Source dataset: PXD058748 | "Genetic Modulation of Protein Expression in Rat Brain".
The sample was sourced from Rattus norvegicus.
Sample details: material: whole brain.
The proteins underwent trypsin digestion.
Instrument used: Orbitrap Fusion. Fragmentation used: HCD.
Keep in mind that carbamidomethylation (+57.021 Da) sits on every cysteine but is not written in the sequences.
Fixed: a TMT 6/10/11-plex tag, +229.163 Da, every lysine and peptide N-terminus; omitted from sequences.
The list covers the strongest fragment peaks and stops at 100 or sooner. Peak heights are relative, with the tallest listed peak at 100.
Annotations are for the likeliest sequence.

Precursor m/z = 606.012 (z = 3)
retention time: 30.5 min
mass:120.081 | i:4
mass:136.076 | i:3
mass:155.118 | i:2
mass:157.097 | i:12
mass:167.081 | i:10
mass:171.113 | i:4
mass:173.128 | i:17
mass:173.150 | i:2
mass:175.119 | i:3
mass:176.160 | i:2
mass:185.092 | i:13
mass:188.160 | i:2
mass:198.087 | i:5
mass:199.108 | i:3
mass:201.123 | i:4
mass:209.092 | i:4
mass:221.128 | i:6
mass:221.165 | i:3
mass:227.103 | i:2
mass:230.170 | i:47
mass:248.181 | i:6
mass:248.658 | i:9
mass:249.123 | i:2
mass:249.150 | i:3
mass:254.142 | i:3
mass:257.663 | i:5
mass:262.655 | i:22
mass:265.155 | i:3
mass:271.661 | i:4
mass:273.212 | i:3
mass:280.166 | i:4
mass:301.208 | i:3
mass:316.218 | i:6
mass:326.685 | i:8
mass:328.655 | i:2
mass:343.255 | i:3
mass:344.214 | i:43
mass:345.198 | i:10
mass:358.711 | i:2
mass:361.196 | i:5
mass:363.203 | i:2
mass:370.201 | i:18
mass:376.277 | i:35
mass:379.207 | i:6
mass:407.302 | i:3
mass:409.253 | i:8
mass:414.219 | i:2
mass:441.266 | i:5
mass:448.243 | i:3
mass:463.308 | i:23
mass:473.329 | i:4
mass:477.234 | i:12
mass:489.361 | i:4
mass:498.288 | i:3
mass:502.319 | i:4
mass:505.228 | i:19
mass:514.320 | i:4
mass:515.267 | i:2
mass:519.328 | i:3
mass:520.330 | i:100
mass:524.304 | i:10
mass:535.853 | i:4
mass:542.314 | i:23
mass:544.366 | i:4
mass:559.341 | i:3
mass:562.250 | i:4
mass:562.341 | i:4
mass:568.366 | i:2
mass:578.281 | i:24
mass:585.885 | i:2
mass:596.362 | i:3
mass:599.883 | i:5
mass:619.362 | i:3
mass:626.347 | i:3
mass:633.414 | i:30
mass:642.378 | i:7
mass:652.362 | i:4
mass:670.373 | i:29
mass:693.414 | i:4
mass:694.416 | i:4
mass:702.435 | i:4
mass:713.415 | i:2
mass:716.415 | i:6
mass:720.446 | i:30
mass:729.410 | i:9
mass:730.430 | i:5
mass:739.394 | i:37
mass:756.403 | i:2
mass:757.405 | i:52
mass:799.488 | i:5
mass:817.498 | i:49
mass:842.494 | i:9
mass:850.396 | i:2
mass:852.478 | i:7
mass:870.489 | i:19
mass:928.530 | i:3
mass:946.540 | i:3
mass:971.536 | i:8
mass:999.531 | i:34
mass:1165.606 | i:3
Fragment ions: 520.330 y_3 | 757.405 b_5 | 817.498 y_6 | 230.170 cleaved tag | 344.214 b_1 | 739.394 b_5-H2O | 376.277 y_1 | 999.531 b_7 | 633.414 y_4 | 720.446 y_5 | 670.373 b_4 | 463.308 y_2 | 542.314 b_3 | 870.489 b_6 | 173.128 int SL-CO | 185.092 int PS | 157.097 int PS-CO | 524.304 b_3-H2O | 167.081 int PS-H2O | 729.410 a_5 | 842.494 a_6 | 971.536 a_7 | 409.253 y_6++ | 852.478 b_6-H2O | 642.378 a_4 | 316.218 a_1 | 441.266 b_2 | 799.488 y_6-H2O | 702.435 y_5-H2O | 502.319 y_3-H2O | 652.362 b_4-H2O | 514.320 a_3 | 171.113 int IG | 201.123 int SL | 209.092 int EP-H2O | 1165.606 b_9-H2O | 199.108 int PT | 928.530 y_7-H2O | 946.540 y_7 | 227.103 int EP
Best match: NPTQSLEPSIGSK, very high
Theoretical neutral mass: 1815.0144 Da; Bonds covered: 12 of 12; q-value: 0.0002; Residues whose order the peaks leave open: none